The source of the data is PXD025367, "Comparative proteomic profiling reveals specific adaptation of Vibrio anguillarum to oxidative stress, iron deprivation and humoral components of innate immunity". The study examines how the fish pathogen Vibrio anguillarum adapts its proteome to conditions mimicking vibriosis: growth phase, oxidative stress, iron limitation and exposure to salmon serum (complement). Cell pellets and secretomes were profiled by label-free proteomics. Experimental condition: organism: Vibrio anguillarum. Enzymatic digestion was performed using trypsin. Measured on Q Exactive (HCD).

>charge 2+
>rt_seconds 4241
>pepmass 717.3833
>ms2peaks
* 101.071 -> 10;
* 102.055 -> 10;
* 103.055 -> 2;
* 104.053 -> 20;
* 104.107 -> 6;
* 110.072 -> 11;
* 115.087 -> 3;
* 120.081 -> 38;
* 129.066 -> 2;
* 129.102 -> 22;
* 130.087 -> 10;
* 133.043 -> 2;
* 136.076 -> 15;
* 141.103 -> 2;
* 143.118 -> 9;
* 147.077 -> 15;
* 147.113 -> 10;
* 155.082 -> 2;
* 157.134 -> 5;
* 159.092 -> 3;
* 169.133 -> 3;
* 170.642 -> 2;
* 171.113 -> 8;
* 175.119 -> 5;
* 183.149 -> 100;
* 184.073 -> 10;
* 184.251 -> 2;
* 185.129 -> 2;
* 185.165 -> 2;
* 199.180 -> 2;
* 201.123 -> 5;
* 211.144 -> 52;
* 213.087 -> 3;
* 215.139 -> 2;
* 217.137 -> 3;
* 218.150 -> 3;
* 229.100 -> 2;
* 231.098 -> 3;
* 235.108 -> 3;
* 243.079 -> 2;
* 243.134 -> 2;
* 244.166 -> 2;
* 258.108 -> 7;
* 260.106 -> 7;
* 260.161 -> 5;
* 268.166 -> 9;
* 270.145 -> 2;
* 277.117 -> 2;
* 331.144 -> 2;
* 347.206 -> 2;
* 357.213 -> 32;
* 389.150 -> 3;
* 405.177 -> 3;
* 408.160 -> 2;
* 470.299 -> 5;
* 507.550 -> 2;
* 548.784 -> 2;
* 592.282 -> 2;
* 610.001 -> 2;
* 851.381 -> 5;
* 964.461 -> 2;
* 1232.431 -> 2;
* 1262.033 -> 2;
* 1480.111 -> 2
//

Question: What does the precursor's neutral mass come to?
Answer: M = (m/z − 1.00728) × 2 = 1432.752 Da.

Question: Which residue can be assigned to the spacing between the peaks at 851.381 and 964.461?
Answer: The interval measures 113.080 and matches leucine or isoleucine (L/I), residue mass 113.084.

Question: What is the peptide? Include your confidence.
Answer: LAMQEFMILPIGA (prob. 99%)

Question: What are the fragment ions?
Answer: 101.07 -> imm. Q; 102.06 -> imm. E; 104.05 -> imm. M; 120.08 -> imm. F; 129.07 -> y(2)-H2O; 147.08 -> y(2); 157.13 -> a(2); 185.13 -> b(2); 260.16 -> y(3); 268.17 -> internal PIG; 331.14 -> internal AMQ; 357.21 -> y(4); 389.15 -> internal MQE; 405.18 -> internal QEF; 408.16 -> internal EFM; 470.30 -> y(5); 851.38 -> b(7); 964.46 -> b(8)